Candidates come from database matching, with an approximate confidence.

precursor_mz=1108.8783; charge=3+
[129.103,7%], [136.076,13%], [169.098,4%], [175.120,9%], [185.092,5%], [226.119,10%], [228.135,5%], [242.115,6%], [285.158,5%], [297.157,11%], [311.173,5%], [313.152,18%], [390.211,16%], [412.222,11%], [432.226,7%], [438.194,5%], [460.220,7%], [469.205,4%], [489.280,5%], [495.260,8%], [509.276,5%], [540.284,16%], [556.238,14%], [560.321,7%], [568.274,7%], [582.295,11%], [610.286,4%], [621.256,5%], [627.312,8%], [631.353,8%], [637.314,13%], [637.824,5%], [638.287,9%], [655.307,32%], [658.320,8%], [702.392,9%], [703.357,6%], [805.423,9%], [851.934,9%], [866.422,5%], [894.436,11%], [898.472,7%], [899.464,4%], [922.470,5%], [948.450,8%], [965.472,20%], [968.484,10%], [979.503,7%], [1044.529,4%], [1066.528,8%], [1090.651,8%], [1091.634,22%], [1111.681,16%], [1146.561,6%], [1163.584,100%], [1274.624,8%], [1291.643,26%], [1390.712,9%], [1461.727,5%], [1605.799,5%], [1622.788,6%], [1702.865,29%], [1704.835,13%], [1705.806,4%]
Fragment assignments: imm(Y) (136.08), PA internal (169.10), y1+ (175.12), b2+ (185.09), QP internal (226.12), QV internal (228.14), PSG internal (242.12), AVGG internal (285.16), PAGA internal (297.16), PAAA internal (311.17), QPS internal (313.15), y4+ (390.21), VQPS internal (412.22), PAGAY internal (460.22), PENQ internal (469.21), y5+ (489.28), PTPAGA internal (495.26), PAAAPT internal (509.28), PSGAVQ internal (540.28), b5+ (556.24), y6+ (560.32), PENQV internal (568.27), y13++ (582.30), a6+ (627.31), y7+ (631.35), y14-H2O++ (637.31), b6-NH3+ (638.29), b6+ (655.31), y8+ (702.39), y19++ (851.93), b9+ (894.44), y10+ (922.47), b10-NH3+ (948.45), b10+ (965.47), y11+ (979.50), y12+ (1066.53), b12+ (1163.58), y14-NH3+ (1274.62), y14+ (1291.64), y15+ (1390.71), y18+ (1605.80), b17+ (1622.79), y19+ (1702.87)
Proposed peptide: SPENQVPAAAPTPAGAYPSGAVQPSGGYAAAVGGTR (confidence 0.99)
Modifications: none
Monoisotopic mass: 3323.6171 Da
Intensity explained: 77%

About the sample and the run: Digestion: trypsin. The experiment used HCD for fragmentation.